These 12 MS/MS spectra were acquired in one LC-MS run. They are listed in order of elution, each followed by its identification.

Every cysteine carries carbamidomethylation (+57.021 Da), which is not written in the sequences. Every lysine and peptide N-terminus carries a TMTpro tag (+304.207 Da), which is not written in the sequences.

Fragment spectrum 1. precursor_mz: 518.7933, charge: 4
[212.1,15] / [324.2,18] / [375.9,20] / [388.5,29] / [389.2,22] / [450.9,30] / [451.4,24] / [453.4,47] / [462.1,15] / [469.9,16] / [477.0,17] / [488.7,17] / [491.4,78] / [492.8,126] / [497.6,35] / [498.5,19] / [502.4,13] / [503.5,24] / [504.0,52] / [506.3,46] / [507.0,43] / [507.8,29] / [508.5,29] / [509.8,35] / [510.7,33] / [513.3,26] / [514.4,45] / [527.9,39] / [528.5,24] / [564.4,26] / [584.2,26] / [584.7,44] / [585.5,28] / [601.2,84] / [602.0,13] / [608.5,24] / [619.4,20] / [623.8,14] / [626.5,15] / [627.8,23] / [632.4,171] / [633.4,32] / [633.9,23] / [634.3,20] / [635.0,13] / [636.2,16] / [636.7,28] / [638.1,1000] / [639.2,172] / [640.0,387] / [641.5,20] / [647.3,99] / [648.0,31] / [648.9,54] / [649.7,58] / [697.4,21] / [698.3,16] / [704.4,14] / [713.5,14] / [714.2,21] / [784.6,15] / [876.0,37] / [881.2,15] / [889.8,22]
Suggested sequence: ADREEHTQPKPR 0.95
Chemical formula: C76[13C]14H148N24[15N]4O27 | Explained intensity: 20% | Bonds covered: 4 of 11 | Protein match: LIM domain and actin-binding protein 1 (Lima1, Q9ERG0) | Residues: 118-129 | Organism: Mus musculus
Assignments:
ion	m/z
b2	491.4
b10³⁺	601.2
y8-H2O²⁺	640.0
b3	647.3
y8²⁺	648.9

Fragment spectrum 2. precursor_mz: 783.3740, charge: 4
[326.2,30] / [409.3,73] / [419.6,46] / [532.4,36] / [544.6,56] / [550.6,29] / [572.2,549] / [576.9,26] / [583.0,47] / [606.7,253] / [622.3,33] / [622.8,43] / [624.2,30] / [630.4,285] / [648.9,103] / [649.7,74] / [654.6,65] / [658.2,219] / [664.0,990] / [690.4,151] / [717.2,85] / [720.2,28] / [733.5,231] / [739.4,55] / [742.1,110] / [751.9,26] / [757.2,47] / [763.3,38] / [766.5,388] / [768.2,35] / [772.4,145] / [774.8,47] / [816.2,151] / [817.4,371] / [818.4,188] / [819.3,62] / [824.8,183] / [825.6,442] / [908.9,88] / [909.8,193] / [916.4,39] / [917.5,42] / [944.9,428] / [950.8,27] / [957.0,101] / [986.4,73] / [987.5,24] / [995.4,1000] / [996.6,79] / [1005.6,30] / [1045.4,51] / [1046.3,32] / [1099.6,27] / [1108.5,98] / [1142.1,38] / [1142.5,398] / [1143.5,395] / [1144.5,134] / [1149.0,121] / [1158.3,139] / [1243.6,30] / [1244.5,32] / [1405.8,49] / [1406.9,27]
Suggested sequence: DSSSRPETGPNESPAATPEVPTEEDAR 0.90
Chemical formula: C122[13C]7H205N35[15N]2O53 | Explained intensity: 45% | Bonds covered: 10 of 26 | Protein match: Retinol-binding protein 3 (Rbp3, P49194) | Residues: 394-420 | Organism: Mus musculus
Assignments:
ion	m/z
y7²⁺	409.3
b7²⁺	532.4
y10²⁺	572.2
b8²⁺	583.0
y11²⁺	622.3
y12²⁺	658.2
b11²⁺	717.2
y6	720.2
y14²⁺	742.1
b13-H2O²⁺ or b13-NH3²⁺	816.2
y7	817.4
y7 isotope	818.4
b13²⁺	824.8
b15²⁺	908.9
b6-NH3	917.5
b16²⁺	944.9
b17²⁺	995.4
b19²⁺	1108.5
y10	1142.5
b20-NH3²⁺ or b20-H2O²⁺	1149.0
y11	1243.6

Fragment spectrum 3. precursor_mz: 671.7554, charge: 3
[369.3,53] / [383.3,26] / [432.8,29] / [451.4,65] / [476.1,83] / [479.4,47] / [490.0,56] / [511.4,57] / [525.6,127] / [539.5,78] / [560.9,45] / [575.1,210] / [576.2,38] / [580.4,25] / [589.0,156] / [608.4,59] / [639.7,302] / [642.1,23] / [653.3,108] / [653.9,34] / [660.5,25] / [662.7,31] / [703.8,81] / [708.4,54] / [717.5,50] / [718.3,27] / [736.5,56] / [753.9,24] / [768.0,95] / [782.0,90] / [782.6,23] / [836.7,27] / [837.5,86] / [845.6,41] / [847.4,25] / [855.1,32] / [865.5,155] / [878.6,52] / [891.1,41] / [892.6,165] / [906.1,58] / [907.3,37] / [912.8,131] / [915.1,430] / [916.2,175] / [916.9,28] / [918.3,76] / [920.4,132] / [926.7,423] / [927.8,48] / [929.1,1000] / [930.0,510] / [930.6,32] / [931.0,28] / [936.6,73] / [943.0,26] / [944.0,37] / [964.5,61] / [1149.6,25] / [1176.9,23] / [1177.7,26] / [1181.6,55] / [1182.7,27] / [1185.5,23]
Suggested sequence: KVQIQVEEK 0.90
Chemical formula: C72[13C]21H160N16[15N]6O25 | Explained intensity: 9% | Bonds covered: 6 of 8 | Protein match: Transmembrane channel-like protein (Tmc1, A0A6S6MPY2) | Residues: 5-13 | Organism: Mus musculus
Assignments:
ion	m/z
y1	451.4
y6²⁺	525.6
b4²⁺	539.5
b6²⁺	653.3
b7²⁺	717.5
b8²⁺	782.0
b2	836.7
y7	1177.7

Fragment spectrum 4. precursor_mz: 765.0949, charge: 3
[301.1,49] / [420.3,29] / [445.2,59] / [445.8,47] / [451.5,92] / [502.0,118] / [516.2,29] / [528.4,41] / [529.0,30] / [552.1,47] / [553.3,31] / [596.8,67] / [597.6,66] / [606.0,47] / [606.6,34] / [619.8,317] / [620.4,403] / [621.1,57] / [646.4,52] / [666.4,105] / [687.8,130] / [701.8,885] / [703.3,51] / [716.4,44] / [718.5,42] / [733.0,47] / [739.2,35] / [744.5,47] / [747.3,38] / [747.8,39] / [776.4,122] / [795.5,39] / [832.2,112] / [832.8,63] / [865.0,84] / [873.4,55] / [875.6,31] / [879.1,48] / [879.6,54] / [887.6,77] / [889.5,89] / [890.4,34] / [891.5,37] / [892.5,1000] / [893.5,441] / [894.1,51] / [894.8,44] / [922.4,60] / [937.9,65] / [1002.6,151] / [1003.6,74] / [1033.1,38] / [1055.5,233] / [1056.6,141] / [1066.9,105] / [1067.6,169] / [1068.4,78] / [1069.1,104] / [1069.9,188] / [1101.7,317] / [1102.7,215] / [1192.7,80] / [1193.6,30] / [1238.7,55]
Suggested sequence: DLNEILVHYPESQK 0.99
Chemical formula: C91[13C]14H167N21[15N]4O31 | Explained intensity: 63% | Bonds covered: 10 of 13 | Protein match: Cyclic nucleotide-gated channel beta-1 (Cngb1, E1AZ71) | Residues: 1137-1150 | Organism: Mus musculus
Assignments:
ion	m/z
b1	420.3
y1	451.5
b6²⁺	502.0
y6²⁺	528.4
y7²⁺	596.8
b8²⁺	619.8
y8²⁺	646.4
y3	666.4
b9²⁺	701.8
b4	776.4
y4	795.5
b5	889.5
b5 isotope	890.4
y5	892.5
y5 isotope	893.5
b6	1002.6
b6 isotope	1003.6
y6	1055.5
y6 isotope	1056.6
b7	1101.7
b7 isotope	1102.7
y7	1192.7
y7 isotope	1193.6
b8	1238.7

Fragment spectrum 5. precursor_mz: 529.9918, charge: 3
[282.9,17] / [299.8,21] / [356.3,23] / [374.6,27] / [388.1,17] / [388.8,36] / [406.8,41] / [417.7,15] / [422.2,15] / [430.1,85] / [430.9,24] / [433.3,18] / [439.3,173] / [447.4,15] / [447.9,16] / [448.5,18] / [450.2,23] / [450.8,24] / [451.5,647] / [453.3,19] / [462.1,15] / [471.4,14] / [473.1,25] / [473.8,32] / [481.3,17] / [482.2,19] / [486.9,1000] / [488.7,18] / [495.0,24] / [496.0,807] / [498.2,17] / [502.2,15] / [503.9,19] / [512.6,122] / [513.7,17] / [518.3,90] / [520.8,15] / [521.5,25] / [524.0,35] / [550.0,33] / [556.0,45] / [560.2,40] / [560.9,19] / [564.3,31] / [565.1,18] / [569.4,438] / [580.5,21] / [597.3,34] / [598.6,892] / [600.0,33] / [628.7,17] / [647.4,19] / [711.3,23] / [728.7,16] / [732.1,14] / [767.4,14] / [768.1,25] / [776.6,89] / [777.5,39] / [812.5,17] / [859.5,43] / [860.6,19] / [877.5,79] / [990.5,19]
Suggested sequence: TEIQTIFK 0.95
Chemical formula: C61[13C]14H124N12[15N]4O20 | Explained intensity: 78% | Bonds covered: 4 of 7 | Protein match: ADP-ribosylation factor GTPase-activating protein 2 (Arfgap2, Q99K28) | Residues: 8-15 | Organism: Mus musculus
Assignments:
ion	m/z
y2²⁺	299.8
b4²⁺	388.8
b5-H2O²⁺	430.1
b5²⁺	439.3
y1	451.5
b6-H2O²⁺	486.9
b6²⁺	496.0
y6-H2O²⁺ or b2-NH3	518.3
b7²⁺	569.4
y2-H2O	580.5
y2	598.6
b4	776.6
b4 isotope	777.5
b5	877.5

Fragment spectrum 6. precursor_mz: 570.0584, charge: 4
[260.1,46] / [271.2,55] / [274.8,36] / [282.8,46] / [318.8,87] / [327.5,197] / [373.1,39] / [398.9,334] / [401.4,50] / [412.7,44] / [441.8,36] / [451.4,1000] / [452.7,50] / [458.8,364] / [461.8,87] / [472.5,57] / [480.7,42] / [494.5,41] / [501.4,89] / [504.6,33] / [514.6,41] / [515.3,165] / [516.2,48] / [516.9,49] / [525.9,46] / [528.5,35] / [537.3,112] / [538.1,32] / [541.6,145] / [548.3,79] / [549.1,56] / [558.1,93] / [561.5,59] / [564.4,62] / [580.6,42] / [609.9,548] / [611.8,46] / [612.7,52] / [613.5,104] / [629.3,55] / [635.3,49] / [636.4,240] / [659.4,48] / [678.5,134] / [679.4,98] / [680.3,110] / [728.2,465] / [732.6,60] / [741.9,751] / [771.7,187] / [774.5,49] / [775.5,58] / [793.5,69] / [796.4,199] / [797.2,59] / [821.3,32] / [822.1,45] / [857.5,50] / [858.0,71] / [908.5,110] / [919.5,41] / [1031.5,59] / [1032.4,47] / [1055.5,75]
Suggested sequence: EMACPYSVLVSGDIK 0.99
Chemical formula: C88[13C]14H167N19[15N]4O30S2 | Explained intensity: 48% | Bonds covered: 7 of 14 | Protein match: Protein FAM98B (Fam98b, Q80VD1) | Residues: 90-104 | Organism: Mus musculus
Assignments:
ion	m/z
b3²⁺	318.8
b4²⁺	398.9
y1	451.4
y6²⁺	461.8
a2	537.3
y2	564.4
b3	636.4
b9²⁺	678.5
b10²⁺	728.2
y11²⁺	741.9
b11²⁺	771.7
b4	796.4
b4 isotope	797.2

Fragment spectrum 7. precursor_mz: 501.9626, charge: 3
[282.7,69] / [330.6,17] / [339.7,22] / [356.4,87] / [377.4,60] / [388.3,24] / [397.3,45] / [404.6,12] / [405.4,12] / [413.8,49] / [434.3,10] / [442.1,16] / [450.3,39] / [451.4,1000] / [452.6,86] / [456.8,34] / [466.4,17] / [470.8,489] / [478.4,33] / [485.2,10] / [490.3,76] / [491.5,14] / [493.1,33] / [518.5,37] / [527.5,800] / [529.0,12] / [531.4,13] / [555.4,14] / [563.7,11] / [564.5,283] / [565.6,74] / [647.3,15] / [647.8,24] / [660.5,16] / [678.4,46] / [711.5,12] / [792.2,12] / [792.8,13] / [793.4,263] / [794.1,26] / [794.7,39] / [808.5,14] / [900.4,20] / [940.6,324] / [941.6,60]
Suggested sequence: EMLDFLK 0.98
Chemical formula: C57[13C]14H116N10[15N]4O18S | Explained intensity: 73% | Bonds covered: 4 of 6
Assignments:
ion	m/z
y3²⁺	356.4
b4-H2O²⁺	388.3
b4²⁺	397.3
y4²⁺	413.8
y1	451.4
y1 isotope	452.6
b6-H2O²⁺	518.5
b6²⁺	527.5
y2	564.5
y2 isotope	565.6
b3	678.4
b4	793.4
b5	940.6
b5 isotope	941.6

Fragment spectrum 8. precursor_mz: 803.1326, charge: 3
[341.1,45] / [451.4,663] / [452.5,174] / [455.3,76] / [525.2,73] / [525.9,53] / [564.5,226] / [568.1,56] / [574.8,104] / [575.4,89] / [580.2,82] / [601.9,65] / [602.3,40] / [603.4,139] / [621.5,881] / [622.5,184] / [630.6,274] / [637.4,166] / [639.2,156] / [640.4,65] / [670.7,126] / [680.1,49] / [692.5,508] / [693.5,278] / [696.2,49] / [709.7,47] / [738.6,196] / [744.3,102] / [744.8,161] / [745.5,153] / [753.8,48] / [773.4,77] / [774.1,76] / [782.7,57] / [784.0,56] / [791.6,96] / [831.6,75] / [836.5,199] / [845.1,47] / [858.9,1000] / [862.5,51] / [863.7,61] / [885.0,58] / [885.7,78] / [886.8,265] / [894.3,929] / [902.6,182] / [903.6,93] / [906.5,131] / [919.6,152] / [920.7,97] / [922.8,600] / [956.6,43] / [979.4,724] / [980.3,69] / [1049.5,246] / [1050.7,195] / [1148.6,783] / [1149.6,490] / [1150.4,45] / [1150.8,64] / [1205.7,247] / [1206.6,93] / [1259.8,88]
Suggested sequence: IGDLQAFVGPDAGGIAGLK 0.99
Chemical formula: C97[13C]14H181N23[15N]4O31 | Explained intensity: 76% | Bonds covered: 11 of 18 | Protein match: Amino acid transporter heavy chain SLC3A2 (Slc3a2, Q8BTJ9) | Residues: 120-138 | Organism: Mus musculus
Assignments:
ion	m/z
y1	451.4
y1 isotope	452.5
y2	564.5
b8²⁺	574.8
y10²⁺	601.9
y3-H2O or b9²⁺	603.4
y3	621.5
y3 isotope	622.5
y11²⁺	630.6
y12²⁺	680.1
y4	692.5
y4 isotope	693.5
b13²⁺	773.4
b5	831.6
b15²⁺	858.9
y6	862.5
b16-H2O²⁺	885.0
b16²⁺	894.3
b6	902.6
b6 isotope	903.6
y7	919.6
y7 isotope	920.7
b17²⁺	922.8
b18²⁺	979.4
b7	1049.5
b7 isotope	1050.7
b8	1148.6
b8 isotope	1149.6
b9	1205.7
b9 isotope	1206.6
y11	1259.8

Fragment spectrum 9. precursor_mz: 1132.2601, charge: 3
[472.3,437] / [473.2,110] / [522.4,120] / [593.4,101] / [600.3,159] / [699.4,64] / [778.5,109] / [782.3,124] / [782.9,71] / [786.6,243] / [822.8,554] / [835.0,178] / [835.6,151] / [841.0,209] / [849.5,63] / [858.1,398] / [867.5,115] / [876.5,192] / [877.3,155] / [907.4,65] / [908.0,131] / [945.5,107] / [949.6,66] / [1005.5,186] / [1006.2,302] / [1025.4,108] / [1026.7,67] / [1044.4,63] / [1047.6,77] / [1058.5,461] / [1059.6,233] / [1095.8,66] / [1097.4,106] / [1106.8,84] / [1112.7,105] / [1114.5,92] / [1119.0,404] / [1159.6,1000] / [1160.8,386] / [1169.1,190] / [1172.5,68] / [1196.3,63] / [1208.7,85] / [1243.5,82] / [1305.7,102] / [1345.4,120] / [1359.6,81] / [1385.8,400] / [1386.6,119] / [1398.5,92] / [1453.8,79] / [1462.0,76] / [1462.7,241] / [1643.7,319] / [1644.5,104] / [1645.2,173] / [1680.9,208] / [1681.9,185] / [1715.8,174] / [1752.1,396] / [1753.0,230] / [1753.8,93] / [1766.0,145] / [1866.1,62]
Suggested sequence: NDTFYLTPEPVVAPNSPIWYSVQPISR 0.99
Chemical formula: C152[13C]7H237N35[15N]2O45 | Explained intensity: 70% | Bonds covered: 14 of 26 | Protein match: Transcriptional regulator QRICH1 (Qrich1, Q3UA37) | Residues: 722-748 | Organism: Mus musculus
Assignments:
ion	m/z
y4	472.3
y4 isotope	473.2
y5	600.3
y6	699.4
b4	782.3
y7	786.6
y14²⁺	822.8
b12²⁺	841.0
y15²⁺	858.1
b13-H2O²⁺	867.5
b13²⁺	876.5
y16²⁺	907.4
b5	945.5
y8	949.6
y18²⁺	1005.5
b16²⁺	1025.4
b6	1058.5
b6 isotope	1059.6
y20²⁺	1119.0
b7	1159.6
b7 isotope	1160.8
y21²⁺	1169.1
b9	1385.8
b9 isotope	1386.6
b22²⁺	1398.5
b23²⁺	1462.7
y14	1643.7
y14 isotope	1644.5
b12	1680.9
b12 isotope	1681.9
b13	1752.1
b13 isotope	1753.0

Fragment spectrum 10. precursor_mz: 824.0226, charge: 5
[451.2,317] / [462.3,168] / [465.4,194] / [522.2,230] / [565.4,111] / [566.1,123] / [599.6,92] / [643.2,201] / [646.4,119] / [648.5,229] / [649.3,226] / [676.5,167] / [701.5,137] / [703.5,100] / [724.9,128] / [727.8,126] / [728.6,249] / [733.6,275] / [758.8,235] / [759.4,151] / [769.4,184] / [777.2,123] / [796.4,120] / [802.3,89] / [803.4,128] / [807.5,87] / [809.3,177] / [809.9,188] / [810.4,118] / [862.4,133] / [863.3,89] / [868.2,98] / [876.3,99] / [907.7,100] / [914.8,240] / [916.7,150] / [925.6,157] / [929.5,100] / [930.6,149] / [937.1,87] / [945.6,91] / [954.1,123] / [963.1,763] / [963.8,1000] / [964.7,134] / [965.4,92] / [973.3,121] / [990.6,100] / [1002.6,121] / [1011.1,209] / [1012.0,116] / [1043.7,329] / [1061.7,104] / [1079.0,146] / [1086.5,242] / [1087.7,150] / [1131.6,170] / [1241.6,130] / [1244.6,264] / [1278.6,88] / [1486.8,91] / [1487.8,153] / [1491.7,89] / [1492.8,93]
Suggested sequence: SNGLGPVLSGNTAYPVISCPPITPDWGAQDVWSSLR 0.90
Chemical formula: C178[13C]7H284N46[15N]2O56S | Explained intensity: 21% | Bonds covered: 10 of 35 | Protein match: Bifunctional phosphoribosylaminoimidazole carboxylase/phosphoribosylaminoimidazole succinocarboxamide synthetase (Paics, Q9DCL9) | Residues: 332-367 | Organism: Mus musculus
Assignments:
ion	m/z
y4	462.3
y5	648.5
b4	676.5
b5	733.6
y7	862.4
y7 isotope	863.3
b7	929.5
y17²⁺	963.1
y8	990.6
y9	1061.7
y19²⁺	1086.5

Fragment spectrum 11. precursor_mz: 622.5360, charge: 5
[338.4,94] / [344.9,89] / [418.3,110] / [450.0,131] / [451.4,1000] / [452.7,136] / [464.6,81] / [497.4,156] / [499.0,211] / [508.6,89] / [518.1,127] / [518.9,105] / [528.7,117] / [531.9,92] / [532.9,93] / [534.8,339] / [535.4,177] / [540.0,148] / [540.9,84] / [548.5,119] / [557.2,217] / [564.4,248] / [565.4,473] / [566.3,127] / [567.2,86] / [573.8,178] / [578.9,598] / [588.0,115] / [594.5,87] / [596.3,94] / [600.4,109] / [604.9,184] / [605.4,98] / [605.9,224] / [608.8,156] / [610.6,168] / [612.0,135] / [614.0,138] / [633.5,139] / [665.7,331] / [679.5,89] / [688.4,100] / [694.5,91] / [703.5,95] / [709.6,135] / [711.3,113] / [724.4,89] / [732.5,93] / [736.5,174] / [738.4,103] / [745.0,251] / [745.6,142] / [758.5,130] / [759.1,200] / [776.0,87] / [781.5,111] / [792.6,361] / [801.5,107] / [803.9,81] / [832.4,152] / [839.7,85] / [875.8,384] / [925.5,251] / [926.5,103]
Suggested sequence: ATGATQQDANASSLLDIYSFWLK 0.90
Chemical formula: C128[13C]14H220N30[15N]4O43 | Explained intensity: 13% | Bonds covered: 3 of 22 | Protein match: EG331392 protein (Gm5124, B2RQA0) | Residues: 37-59 | Organism: Mus musculus
Assignments:
ion	m/z
y1	451.4
y2	564.4
b4	605.4
b5-H2O or y8²⁺	688.4

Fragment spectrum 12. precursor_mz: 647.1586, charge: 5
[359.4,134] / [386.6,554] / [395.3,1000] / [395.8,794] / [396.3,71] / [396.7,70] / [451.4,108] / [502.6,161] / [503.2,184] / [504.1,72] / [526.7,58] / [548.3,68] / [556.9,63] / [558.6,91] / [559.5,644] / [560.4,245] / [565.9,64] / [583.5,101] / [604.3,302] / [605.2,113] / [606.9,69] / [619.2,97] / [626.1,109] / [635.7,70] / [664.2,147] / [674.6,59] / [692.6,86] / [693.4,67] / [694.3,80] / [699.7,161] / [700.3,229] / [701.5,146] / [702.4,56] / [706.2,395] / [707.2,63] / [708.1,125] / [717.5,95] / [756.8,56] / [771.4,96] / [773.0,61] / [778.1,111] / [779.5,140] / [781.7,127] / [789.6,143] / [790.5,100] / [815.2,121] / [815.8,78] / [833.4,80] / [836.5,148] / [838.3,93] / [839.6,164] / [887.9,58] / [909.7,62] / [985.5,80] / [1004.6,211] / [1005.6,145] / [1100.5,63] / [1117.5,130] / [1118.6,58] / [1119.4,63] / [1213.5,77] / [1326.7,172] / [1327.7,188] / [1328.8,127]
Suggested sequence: AEVLDDGLPEDVLFGNLDLLPPSGK 0.99
Chemical formula: C134[13C]14H237N29[15N]4O46 | Explained intensity: 39% | Bonds covered: 11 of 24 | Protein match: Cell cycle and apoptosis regulator protein 2 (Ccar2, Q8VDP4) | Residues: 763-787 | Organism: Mus musculus
Assignments:
ion	m/z
b4²⁺	359.4
y5²⁺	395.3
y1	451.4
b8²⁺	559.5
y8²⁺	565.9
b3	604.3
b3 isotope	605.2
y4	692.6
y11²⁺	708.1
b4	717.5
y5-H2O	771.4
b12²⁺	779.5
y12²⁺	781.7
y5	789.6
y13²⁺	838.3
b14²⁺	909.7
b7	1004.6
b7 isotope	1005.6
b8	1117.5
b8 isotope	1118.6

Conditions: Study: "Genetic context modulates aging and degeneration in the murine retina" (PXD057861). Source organism: Mus musculus. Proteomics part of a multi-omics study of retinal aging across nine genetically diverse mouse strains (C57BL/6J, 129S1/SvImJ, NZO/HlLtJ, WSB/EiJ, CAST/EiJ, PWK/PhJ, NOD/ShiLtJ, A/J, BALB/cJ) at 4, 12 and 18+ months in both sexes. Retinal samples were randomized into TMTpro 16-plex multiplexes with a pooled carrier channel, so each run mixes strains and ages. The sample: material: retina; mixed conditions: nine mouse strains at 4, 12 and 18 months, both sexes, plus pooled carrier channel. The proteins underwent trypsin digestion. Acquisition details: instrument Orbitrap Eclipse, fragmentation CID. MS2 resolution: low (0.5 m/z tolerance).